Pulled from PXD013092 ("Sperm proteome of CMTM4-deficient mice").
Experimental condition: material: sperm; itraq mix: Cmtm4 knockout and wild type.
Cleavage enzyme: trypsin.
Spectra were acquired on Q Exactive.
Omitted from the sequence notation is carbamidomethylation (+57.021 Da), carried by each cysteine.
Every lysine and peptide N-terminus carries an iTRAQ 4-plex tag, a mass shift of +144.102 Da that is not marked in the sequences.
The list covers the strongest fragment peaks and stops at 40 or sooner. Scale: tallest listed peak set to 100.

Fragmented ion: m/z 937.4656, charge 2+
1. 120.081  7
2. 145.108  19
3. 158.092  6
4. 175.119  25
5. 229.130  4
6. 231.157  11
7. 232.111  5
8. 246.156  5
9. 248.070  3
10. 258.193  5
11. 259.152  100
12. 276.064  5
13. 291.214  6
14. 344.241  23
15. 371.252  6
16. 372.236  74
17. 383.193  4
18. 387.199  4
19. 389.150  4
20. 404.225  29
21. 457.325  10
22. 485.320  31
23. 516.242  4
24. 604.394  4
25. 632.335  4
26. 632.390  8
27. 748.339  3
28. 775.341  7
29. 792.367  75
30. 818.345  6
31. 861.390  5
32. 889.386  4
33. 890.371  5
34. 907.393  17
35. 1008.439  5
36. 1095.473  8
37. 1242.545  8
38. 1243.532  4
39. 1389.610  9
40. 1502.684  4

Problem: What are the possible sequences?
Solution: NIIFFSTN(+0.98)CVEGTAR
Chance of being right: 99%

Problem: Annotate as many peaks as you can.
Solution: 120.081 = Imm-F | 145.108 = cleaved tag | 158.092 = y1-NH3 | 175.119 = y1 | 229.130 = y2-NH3 | 231.157 = a1 | 246.156 = y2 | 248.070 = internal N(+0.98)C-CO | 259.152 = b1 | 276.064 = internal N(+0.98)C | 344.241 = a2 | 372.236 = b2 | 387.199 = y4-NH3 | 389.150 = internal CVE | 404.225 = y4 | 457.325 = a3 | 485.320 = b3 | 516.242 = y5-NH3 | 604.394 = a4 | 632.335 = y6 | 632.390 = b4 | 775.341 = y7-NH3 | 792.367 = y7 | 889.386 = y8-H2O | 890.371 = y8-NH3 | 907.393 = y8 | 1008.439 = y9 | 1095.473 = y10 | 1242.545 = y11 | 1389.610 = y12 | 1502.684 = y13

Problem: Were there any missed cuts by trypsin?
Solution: No.

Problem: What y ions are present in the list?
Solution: y1, y2, y4, y6, y7, y8, y9, y10, y11, y12 and y13.

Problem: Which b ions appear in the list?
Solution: b1, b2, b3 and b4.

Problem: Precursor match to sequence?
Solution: Calculated m/z 937.4654 implies an error of +0.2 ppm.